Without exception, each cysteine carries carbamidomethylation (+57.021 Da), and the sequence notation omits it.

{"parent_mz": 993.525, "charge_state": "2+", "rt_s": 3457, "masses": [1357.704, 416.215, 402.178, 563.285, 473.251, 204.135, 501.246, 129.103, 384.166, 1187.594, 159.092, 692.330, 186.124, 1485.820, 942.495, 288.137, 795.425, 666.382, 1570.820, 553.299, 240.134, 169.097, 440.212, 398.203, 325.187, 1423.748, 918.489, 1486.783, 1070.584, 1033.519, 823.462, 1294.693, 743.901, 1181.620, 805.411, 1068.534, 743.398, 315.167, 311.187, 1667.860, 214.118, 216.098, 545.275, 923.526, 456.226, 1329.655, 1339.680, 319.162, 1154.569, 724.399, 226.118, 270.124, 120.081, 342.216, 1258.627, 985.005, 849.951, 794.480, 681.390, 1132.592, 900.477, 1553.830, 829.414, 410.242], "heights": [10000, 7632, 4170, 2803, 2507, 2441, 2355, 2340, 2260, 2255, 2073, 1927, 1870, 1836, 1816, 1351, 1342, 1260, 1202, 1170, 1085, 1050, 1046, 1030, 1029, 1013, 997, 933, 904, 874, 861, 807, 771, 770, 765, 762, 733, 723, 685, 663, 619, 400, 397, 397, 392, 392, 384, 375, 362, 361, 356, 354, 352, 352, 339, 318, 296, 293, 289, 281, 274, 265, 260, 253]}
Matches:
#1 WTNVKPQVDLIEFPDGK [secure]
Modifications: none
Molecular formula: C92H140N22O27
Matched intensity: 82%
Backbone bonds with an ion: 14 of 16
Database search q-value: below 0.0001
Protein: Adenosylhomocysteinase (ahcY, Q57AG3)
Organism: Brucella abortus
Neutral mass: 1985.035 Da
Residues the ladder does not order: P6-Q7, G16-K17
Peak assignments: 1357.704 -> y12+ | 416.215 -> y4+ | 402.178 -> b3+ | 563.285 -> y5+ | 473.251 -> a4+ | 204.135 -> y2+ | 501.246 -> b4+ | 129.103 -> y1-H2O+ | 384.166 -> b3-H2O+ | 159.092 -> imm(W) | 692.330 -> y6+ | 186.124 -> y2-H2O+ | 1485.820 -> y13+ | 288.137 -> b2+ | 666.382 -> internal PQVDLI | 1570.820 -> b13+ | 553.299 -> internal PQVDL | 440.212 -> internal PQVD | 398.203 -> y4-H2O+ | 325.187 -> internal PQV | 1423.748 -> b12+ | 918.489 -> y8+ | 1033.519 -> y9+ | 1294.693 -> b11+ | 743.901 -> y13++ iso1 | 1181.620 -> b10+ | 805.411 -> y7+ | 1068.534 -> b9+ | 743.398 -> y13++ | 315.167 -> internal TNV | 1667.860 -> b14+ | 214.118 -> internal NV | 216.098 -> internal TN | 545.275 -> y5-H2O+ | 1339.680 -> y12-H2O+ | 319.162 -> y3+ | 226.118 -> internal PQ | 270.124 -> b2-H2O+ | 120.081 -> imm(F) | 342.216 -> internal NVK | 985.005 -> precursor-NH3++ | 849.951 -> y15++ | 1132.592 -> y10+ | 900.477 -> y16++ | 1553.830 -> b13-NH3+

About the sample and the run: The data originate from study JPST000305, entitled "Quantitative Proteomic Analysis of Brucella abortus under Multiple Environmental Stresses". The origin of the sample is Brucella abortus. Sample details: strain: 104-M; material: cells. Protein digestion was performed with trypsin. Recorded on Q Exactive.